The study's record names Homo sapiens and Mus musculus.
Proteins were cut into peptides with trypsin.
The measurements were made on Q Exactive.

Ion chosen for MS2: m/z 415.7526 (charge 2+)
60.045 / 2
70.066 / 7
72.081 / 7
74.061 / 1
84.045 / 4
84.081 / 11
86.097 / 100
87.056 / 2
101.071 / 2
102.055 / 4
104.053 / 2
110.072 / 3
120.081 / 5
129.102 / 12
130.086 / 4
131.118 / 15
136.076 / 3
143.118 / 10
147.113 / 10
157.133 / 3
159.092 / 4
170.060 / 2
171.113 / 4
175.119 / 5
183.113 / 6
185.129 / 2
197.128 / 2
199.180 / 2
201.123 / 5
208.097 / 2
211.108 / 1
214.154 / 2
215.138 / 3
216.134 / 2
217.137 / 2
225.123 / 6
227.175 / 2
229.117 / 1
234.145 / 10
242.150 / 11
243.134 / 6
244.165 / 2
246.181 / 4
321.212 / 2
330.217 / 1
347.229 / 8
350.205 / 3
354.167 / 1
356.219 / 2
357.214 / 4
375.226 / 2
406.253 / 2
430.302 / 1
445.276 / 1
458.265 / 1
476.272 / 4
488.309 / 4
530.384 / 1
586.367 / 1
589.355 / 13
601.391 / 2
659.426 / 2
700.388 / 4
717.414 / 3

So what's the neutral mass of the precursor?
That works out to 829.491 Da: (m/z − 1.00728) × 2.

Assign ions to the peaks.
60.045 is S immonium, 84.045 is E-H2O immonium, 84.081 is K-NH3 immonium, 86.097 is L/I immonium, 101.071 is Q immonium, 102.055 is E immonium, 129.102 is y1-H2O, 130.086 is y1-NH3, 147.113 is y1, 183.113 is internal LS-H2O, 201.123 is internal LS, 214.154 is a2, 215.138 is internal LE-CO, 216.134 is y2-H2O, 225.123 is b2-NH3, 234.145 is y2, 242.150 is b2, 243.134 is internal LE, 347.229 is y3, 350.205 is y6-H2O²⁺, 356.219 is internal LEL, 458.265 is y4-H2O, 476.272 is y4, 589.355 is y5, 700.388 is y6-NH3, 717.414 is y6

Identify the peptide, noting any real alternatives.
LQLELSK
Posterior probability: 90%
Runners-up: none found